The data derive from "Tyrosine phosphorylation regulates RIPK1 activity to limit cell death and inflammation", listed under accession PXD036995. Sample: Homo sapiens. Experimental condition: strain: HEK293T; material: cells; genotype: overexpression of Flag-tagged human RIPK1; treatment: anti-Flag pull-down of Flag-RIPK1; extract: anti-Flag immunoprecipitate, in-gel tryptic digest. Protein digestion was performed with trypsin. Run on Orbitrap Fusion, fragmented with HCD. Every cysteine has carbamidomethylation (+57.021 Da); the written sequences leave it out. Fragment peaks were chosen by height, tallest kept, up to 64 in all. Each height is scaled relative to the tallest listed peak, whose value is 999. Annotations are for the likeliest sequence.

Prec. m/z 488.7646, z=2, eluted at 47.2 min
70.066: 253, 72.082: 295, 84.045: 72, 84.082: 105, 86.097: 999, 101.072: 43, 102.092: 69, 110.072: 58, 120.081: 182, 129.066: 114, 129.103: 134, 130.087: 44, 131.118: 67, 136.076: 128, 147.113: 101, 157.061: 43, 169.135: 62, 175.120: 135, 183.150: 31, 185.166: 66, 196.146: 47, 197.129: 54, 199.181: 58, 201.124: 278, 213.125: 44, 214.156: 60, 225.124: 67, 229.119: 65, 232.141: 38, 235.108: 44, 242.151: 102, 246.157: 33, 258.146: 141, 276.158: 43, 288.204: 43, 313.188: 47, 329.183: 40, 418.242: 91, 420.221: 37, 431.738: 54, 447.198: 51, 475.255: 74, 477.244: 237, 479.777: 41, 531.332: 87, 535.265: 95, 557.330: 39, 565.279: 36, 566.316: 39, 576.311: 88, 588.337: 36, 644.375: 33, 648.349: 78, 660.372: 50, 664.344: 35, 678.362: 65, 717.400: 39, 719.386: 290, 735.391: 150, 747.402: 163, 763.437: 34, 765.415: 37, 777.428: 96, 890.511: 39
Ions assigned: y1 +K 147.11, y2 +E 276.16, y4 +MQ 535.27, y5 +L 648.35, y6 +A 719.39, b2 +KE 258.15, b3 +A 329.18, y1-H2O 129.10, y1-NH3 130.09, b4-NH3 2+ 213.13, imm E-H2O 84.05, imm K-NH3 84.08, imm L/I 86.10, imm Q 101.07
Leading candidate: KEALMQEK
Posterior probability: 0.80
Other contenders: DLSELGSVR selected as M+1 (confidence 0.05)
Another sequence also explains some of the peaks.